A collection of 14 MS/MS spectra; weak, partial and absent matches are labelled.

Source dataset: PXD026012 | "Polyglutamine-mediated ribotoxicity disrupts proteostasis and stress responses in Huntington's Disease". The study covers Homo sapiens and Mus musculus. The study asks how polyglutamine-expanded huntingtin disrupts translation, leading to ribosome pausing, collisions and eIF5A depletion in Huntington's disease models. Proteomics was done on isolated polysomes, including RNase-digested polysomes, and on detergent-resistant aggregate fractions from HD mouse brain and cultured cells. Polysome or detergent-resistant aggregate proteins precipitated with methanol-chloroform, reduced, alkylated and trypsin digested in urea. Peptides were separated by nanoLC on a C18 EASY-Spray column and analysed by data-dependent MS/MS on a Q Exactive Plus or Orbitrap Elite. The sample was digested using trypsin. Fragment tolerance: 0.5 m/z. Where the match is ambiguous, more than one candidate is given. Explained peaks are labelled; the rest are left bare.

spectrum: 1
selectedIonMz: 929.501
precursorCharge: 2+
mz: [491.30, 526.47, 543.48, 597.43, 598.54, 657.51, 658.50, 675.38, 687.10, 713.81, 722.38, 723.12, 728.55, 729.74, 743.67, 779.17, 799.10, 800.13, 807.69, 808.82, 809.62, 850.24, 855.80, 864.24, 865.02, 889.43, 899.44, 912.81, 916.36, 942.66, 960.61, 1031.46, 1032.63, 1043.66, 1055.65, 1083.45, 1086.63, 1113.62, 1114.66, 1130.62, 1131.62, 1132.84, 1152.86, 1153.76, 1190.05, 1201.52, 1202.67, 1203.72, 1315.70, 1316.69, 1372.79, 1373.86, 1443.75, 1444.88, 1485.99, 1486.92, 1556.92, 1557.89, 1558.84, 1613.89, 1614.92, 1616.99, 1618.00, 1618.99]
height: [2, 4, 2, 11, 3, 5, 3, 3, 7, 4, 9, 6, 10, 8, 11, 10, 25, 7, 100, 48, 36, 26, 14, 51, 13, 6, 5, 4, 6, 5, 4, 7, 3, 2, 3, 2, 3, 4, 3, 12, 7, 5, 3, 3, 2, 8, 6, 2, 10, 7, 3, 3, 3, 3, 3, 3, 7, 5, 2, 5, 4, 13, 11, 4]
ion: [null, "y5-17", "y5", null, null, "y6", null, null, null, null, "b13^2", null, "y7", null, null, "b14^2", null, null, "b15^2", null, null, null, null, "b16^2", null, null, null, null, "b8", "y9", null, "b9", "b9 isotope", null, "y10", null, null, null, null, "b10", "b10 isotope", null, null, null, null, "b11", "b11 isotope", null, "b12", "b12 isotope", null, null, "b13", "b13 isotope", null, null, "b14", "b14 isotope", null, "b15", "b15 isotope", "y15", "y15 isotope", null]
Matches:
1. (cam)-LAPDYDALDVANKIGII [fair]

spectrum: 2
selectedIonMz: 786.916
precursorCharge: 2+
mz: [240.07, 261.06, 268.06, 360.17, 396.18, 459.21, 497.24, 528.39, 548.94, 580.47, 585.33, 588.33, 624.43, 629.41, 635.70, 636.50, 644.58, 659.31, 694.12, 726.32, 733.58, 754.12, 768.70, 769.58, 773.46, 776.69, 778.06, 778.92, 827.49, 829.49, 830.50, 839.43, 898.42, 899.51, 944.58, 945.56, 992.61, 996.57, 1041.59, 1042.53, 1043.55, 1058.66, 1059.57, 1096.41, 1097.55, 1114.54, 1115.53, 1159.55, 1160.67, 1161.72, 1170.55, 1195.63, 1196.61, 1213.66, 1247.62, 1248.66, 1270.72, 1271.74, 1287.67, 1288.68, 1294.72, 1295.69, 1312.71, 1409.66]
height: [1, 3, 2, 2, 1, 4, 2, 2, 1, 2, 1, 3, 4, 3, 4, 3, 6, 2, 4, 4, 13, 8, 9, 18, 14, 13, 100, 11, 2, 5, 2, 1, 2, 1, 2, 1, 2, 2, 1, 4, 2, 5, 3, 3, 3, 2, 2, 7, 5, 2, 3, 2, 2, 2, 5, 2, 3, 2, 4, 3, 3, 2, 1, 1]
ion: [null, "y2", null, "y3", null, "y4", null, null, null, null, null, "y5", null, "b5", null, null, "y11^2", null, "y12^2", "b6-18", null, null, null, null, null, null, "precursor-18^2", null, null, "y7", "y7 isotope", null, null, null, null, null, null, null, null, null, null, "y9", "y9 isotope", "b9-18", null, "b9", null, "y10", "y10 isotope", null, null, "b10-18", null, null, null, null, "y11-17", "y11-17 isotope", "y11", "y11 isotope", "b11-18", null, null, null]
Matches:
1. (cam)-EVQTNDLKEVVNK [fair]
2. E(cam)VQTNDLKEVVNK [speculative]

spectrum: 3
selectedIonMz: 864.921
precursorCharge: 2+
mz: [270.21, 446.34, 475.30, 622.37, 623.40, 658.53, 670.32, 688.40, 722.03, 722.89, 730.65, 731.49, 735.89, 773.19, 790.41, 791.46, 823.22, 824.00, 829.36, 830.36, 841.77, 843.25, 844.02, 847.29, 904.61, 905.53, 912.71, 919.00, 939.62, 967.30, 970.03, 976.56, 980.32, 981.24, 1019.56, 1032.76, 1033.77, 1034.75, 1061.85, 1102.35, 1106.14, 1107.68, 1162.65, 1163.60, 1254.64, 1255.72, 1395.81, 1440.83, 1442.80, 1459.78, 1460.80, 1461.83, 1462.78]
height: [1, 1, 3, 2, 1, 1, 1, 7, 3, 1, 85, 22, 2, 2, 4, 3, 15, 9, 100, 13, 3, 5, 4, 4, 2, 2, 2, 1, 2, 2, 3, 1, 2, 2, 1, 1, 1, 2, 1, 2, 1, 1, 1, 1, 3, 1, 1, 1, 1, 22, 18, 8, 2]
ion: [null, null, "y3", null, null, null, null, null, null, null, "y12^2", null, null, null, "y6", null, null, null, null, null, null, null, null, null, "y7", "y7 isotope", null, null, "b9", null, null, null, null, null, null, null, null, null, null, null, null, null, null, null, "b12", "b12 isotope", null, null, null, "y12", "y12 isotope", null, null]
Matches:
1. GVIPAEEENPAFWNR [firm]

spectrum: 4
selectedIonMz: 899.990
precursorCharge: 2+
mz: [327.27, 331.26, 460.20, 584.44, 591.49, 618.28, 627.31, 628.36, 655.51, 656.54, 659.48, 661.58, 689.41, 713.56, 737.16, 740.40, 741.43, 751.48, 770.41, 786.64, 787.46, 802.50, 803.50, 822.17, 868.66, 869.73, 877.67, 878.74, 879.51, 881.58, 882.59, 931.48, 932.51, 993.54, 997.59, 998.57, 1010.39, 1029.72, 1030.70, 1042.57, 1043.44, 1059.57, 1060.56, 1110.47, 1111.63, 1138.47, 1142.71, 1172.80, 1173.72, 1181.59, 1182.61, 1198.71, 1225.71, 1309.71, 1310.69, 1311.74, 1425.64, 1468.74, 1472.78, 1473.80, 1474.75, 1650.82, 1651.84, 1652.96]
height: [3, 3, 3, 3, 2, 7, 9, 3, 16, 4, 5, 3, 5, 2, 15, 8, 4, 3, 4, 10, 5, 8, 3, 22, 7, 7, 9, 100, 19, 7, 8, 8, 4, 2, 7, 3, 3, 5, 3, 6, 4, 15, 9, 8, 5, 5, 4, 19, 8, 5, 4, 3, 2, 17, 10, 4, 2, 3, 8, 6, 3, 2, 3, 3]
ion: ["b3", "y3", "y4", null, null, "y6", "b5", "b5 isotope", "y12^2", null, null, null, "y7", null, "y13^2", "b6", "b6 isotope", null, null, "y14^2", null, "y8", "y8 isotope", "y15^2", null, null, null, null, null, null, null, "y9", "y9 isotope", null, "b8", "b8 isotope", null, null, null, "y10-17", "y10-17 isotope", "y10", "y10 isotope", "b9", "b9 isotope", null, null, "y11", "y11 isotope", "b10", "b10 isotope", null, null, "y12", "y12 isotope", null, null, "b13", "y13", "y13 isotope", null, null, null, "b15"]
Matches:
1. (carb)-IAVYHLQELASAELAK [good]

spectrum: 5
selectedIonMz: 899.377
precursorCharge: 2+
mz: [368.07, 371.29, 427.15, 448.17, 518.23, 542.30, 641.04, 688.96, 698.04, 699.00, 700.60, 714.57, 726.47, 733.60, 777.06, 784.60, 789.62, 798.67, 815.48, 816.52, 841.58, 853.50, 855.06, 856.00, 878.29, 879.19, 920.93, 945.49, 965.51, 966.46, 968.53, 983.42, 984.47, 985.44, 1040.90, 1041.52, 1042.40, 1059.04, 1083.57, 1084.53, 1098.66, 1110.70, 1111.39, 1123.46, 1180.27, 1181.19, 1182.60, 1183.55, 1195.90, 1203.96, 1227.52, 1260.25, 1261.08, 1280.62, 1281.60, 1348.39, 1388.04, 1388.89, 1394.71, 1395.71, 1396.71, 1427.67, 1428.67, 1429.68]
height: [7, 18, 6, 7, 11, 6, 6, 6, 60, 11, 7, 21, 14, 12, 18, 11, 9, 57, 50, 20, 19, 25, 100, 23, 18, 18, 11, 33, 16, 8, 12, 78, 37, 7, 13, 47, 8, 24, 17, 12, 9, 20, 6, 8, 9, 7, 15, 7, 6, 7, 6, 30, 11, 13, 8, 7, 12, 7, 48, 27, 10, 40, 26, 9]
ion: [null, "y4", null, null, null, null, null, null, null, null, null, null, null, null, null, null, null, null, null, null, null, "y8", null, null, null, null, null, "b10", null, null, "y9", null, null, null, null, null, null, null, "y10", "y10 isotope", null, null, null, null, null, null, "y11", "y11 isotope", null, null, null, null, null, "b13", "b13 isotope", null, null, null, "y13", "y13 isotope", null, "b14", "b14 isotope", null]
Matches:
1. SSASAPDVDDPEAFPALA with a calcium ion in place of two protons (+37.947 Da) (unlocalised) [tentative]

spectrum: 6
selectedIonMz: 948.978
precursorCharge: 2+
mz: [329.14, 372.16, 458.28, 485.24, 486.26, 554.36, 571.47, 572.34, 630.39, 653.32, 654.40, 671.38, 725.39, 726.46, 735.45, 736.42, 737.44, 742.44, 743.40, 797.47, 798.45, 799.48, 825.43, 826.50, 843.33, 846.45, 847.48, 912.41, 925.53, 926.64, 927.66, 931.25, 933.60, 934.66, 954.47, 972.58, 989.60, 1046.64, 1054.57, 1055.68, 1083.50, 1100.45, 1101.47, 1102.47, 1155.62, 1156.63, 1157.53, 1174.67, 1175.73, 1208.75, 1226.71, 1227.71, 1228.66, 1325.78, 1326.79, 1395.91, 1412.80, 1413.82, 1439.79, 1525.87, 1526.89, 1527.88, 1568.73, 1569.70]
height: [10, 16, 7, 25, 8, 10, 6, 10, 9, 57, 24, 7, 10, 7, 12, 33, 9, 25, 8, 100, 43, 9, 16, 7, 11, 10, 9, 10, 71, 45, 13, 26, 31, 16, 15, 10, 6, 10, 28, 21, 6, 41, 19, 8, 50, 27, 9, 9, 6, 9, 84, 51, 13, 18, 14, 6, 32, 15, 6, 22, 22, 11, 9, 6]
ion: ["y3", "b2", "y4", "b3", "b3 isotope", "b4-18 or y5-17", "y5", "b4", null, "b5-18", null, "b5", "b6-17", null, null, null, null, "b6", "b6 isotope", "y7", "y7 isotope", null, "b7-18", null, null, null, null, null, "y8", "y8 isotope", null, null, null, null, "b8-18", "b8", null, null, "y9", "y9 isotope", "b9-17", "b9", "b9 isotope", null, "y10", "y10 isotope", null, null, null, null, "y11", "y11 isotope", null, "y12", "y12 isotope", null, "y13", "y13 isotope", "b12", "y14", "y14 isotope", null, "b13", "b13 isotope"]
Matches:
1. (cam)-WQLSVATEQPELEGPR [fair]

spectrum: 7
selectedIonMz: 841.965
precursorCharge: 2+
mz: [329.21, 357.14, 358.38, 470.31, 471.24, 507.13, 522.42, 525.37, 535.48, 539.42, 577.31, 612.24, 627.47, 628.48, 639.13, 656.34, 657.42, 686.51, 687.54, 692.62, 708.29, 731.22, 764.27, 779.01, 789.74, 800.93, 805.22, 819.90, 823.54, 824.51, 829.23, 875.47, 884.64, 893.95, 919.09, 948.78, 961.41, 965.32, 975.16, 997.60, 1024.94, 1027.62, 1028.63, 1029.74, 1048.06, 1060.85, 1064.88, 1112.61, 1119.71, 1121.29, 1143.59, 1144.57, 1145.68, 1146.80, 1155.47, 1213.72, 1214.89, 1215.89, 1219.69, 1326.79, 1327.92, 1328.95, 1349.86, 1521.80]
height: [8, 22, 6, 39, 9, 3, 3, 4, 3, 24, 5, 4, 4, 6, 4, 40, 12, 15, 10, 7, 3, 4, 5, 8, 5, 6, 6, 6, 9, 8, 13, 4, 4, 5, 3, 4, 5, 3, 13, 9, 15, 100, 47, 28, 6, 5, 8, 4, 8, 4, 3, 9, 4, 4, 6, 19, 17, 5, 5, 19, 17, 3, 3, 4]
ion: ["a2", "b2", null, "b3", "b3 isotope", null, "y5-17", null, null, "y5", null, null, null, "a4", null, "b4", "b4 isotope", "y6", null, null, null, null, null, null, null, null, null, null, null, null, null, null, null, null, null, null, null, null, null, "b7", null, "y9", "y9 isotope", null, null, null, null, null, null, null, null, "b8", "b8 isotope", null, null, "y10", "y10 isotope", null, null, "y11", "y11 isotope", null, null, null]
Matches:
1. (cam)-WLLWPMLFPVAPR [fair]

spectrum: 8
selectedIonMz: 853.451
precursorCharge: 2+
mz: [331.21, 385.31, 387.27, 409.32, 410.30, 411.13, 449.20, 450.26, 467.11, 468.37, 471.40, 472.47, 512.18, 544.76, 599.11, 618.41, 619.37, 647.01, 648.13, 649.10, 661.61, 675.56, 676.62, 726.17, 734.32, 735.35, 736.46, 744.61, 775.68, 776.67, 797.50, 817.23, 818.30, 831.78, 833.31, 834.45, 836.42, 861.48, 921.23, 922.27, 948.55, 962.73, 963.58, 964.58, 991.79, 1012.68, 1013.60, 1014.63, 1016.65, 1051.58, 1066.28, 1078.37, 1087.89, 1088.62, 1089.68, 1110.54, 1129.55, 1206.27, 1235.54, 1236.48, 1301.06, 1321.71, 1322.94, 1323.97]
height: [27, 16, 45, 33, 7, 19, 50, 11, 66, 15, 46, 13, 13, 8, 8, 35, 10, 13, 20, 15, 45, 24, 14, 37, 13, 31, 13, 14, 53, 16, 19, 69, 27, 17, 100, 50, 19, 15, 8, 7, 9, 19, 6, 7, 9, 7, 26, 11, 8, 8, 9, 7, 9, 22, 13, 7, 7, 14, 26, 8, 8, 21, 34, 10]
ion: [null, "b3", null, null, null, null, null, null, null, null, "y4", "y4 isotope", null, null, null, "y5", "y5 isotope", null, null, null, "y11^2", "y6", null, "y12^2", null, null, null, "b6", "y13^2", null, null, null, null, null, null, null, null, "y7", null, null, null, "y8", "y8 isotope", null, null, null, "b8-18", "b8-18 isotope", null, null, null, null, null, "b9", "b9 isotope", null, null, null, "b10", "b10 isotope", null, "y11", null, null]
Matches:
1. (carb)-IVEPYVTWGFPNLK [good]

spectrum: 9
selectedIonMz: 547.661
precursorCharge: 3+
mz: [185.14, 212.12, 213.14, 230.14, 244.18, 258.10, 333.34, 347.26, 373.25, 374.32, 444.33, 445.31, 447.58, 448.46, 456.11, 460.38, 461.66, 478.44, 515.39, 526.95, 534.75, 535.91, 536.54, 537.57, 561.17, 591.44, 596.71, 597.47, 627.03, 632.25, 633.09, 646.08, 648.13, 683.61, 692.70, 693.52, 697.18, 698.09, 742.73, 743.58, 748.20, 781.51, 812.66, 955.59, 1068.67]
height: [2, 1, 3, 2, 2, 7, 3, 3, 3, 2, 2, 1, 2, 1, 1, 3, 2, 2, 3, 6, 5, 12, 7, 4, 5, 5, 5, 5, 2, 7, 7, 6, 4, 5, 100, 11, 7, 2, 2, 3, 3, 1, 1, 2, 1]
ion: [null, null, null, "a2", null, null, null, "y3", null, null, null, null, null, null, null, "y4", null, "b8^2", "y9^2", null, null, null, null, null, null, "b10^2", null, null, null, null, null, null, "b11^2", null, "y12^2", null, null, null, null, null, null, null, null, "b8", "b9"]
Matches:
1. (cam)-VTPTRTEIIILATR [good]

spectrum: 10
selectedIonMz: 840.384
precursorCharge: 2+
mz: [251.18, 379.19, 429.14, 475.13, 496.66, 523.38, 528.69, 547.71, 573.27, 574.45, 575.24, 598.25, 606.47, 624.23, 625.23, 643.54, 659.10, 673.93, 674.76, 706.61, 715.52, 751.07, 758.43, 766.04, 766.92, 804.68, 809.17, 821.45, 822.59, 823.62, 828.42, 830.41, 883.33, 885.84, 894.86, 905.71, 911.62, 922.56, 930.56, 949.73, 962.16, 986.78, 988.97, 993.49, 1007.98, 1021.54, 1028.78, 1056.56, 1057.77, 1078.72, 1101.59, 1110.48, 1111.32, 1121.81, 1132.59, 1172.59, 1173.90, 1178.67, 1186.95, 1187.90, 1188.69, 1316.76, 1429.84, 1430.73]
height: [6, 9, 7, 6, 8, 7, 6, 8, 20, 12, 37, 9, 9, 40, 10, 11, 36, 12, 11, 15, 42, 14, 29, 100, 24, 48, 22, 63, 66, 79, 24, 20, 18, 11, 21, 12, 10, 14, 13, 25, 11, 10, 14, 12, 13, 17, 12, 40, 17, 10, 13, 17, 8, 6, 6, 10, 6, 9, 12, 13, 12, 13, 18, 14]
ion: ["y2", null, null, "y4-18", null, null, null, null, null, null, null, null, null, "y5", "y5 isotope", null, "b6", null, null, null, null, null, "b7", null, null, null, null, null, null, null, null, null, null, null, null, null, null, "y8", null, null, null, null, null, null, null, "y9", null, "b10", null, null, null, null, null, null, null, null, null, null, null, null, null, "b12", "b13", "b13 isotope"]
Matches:
1. NNSN(deam)DIVNAIMELTM [speculative]
2. NN(deam)SNDIVNAIMELTM [speculative]
3. N(deam)NSNDIVNAIMELTM [speculative]

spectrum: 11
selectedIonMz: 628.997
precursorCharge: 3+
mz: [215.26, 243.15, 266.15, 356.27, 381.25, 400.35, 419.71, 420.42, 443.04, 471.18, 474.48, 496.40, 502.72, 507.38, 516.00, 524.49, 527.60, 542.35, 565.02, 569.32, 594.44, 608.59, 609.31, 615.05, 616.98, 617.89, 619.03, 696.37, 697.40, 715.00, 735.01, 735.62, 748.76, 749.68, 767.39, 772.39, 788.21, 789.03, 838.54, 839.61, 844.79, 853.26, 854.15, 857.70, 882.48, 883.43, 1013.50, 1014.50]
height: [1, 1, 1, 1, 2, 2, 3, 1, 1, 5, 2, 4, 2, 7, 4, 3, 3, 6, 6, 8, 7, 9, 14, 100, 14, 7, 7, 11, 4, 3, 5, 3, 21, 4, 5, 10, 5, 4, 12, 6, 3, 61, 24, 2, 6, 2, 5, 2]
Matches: no confident match

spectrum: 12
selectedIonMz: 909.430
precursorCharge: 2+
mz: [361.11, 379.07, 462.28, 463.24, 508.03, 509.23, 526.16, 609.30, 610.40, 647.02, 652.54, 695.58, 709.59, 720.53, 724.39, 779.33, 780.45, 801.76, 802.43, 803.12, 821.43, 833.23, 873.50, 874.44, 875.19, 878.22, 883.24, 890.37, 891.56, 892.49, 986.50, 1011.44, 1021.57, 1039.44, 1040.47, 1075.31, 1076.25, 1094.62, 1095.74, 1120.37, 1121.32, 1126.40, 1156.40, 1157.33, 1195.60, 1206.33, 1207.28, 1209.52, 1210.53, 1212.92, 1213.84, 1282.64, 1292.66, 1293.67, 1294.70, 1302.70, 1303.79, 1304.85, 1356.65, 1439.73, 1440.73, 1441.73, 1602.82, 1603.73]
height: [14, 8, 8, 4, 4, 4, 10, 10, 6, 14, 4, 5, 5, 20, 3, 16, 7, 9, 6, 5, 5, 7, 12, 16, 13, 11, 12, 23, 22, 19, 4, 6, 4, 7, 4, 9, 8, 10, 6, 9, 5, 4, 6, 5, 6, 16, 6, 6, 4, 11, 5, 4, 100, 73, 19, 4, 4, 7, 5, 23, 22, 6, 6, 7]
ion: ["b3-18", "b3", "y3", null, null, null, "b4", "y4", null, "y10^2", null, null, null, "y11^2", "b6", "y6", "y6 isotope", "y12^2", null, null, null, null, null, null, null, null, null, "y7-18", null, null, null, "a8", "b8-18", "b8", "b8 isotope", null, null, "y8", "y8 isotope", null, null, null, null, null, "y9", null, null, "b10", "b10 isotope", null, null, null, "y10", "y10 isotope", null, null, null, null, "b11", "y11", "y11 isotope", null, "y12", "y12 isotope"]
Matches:
1. (cam)-GTYFPTWEGLFWEK [tentative]

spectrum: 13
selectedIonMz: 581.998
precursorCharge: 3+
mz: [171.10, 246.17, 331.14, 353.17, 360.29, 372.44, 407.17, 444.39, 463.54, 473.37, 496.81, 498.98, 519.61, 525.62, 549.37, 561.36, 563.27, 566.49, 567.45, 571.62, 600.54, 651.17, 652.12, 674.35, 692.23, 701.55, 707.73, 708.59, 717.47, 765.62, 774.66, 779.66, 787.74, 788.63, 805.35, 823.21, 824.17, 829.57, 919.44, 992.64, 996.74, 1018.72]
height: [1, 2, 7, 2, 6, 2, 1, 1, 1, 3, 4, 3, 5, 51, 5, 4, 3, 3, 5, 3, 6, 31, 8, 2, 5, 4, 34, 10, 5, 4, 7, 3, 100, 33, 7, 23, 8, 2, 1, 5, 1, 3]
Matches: not identified

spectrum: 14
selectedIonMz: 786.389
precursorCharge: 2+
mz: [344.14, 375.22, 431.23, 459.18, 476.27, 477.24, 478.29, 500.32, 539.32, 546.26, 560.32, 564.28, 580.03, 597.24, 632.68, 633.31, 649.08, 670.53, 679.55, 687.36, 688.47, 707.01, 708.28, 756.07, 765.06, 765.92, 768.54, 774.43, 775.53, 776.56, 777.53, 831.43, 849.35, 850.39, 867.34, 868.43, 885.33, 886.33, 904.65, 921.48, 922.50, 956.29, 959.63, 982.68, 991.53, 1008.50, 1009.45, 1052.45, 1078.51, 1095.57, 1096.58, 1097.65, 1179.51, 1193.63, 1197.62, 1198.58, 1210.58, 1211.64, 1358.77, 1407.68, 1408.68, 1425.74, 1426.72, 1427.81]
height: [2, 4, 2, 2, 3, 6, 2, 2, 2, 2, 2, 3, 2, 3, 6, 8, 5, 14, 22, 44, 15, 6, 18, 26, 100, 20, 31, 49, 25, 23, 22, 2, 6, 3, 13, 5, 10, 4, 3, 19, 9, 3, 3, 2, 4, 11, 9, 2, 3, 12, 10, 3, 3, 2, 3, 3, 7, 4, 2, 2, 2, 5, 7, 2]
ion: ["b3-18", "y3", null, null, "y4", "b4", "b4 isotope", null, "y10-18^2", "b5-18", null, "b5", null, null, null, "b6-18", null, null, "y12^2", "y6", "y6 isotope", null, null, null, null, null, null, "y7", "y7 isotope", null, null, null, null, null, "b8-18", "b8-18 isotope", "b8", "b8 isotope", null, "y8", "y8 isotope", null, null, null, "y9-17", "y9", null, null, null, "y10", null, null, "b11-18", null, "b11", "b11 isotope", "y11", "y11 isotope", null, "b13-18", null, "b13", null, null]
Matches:
1. LTFDSSFSPNTGK(carb)K [good]